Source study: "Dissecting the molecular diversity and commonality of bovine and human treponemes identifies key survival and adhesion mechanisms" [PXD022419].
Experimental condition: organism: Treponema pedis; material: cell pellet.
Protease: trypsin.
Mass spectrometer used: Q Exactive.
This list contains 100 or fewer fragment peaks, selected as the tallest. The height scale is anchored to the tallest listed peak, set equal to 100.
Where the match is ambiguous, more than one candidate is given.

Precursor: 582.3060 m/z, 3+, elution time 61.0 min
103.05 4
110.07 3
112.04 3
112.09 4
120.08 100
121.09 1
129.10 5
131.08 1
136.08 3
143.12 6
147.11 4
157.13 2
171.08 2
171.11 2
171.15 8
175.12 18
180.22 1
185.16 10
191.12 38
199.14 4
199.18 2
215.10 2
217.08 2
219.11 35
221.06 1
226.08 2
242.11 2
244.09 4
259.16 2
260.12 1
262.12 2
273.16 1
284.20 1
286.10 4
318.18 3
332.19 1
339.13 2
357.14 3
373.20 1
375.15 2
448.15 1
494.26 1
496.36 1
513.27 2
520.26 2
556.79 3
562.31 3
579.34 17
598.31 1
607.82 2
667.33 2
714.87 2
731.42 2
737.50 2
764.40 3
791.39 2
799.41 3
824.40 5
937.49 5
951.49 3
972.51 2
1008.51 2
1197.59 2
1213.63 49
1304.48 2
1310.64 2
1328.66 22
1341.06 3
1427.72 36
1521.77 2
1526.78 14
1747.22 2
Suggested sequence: FAVVDTSAIFDTFRR, 0.99
Theoretical neutral mass: 1743.8944 Da | Matched intensity: 80% | Bond coverage: 10 of 14 | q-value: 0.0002 | Source protein: Outer membrane protein (TPE_0345, S6A2N8)
Peak annotations: imm(F) = 120.08; y10+ = 1213.63; a2+ = 191.12; y12+ = 1427.72; b2+ = 219.11; y11+ = 1328.66; y1+ = 175.12; y4+ = 579.34; y13+ = 1526.78; VV-CO internal = 171.15; AV-CO internal = 143.12; y7-NH3+ = 937.49; y6-NH3+ = 824.40; VV internal = 199.14; imm(R-NH3) = 112.09; y14++ = 799.41; y4-NH3+ = 562.31; y9++ = 556.79; b3+ = 318.18; VD internal = 215.10; y11-H2O+ = 1310.64; TSA-H2O internal = 242.11; y8-NH3+ = 1008.51; DTSA internal = 375.15; DT internal = 217.08; AV internal = 171.11; b8+ = 791.39; y8++ = 513.27; y10-H2O++ = 598.31; TSA internal = 260.12; TSAI internal = 373.20